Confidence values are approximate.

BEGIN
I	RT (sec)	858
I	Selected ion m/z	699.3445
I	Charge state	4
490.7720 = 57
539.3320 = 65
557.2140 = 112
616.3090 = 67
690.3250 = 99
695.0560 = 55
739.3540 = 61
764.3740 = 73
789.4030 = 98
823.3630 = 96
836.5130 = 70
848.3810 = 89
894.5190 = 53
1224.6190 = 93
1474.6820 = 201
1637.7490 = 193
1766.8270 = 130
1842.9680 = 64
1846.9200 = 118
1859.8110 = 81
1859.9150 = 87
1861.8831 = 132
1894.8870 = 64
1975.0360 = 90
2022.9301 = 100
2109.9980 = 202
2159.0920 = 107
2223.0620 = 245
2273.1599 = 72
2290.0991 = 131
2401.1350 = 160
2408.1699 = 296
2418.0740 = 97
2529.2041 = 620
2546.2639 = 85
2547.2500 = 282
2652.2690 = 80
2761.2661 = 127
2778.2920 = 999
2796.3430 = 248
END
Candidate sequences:
1) TFQQMWISKQEYDESGPSIVHRK, very likely
Modified residues: none; Formula: C124H188N34O38S; Precursor error: -2.0 ppm; Share of listed intensity explained: 23%; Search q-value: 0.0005; Measured neutral mass: 2793.349 Da; Order taken from the database: T1-F2, W6-I7, S8-Y12, D13-G16, P17-I19, V20-K23
Identified fragments:
539.3320: y4
836.5130: y7
1224.6190: y11
1859.9150: y16
2159.0920: y18
2290.0991: y19
2401.1350: y20-17
2529.2041: y21-17
2546.2639: y21

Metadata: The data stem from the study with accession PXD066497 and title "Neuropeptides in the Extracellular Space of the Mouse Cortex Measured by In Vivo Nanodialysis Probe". organism=Mus musculus. The peptides were measured without protease digestion. The measurements were made on timsTOF Pro.